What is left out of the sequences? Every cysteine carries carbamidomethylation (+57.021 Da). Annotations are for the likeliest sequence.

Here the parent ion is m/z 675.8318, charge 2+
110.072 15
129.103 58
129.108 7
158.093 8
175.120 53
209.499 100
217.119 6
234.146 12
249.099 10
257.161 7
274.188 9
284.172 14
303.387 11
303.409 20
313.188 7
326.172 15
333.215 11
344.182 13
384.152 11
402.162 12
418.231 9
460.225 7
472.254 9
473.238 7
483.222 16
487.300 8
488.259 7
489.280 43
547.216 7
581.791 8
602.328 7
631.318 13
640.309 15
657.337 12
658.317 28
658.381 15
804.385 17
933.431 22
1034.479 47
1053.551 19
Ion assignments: 175.120 (y1) | 487.300 (y4) | 602.328 (y5) | 804.385 (y7) | 933.431 (y8) | 1034.479 (y9) | 581.791 (y10^2) | 418.231 (b4) | 158.093 (y1-NH3) | 313.188 (int. ALQ)
Call: STKTESDDALQR - firm
Formula: C53H91N17O24
Intensity explained: 26%
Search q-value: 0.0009
Species: Drosophila melanogaster
Measured neutral mass: 1349.649 Da

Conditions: Sample species: Drosophila melanogaster. The peptides result from digestion with trypsin. Ion dissociation was performed by HCD.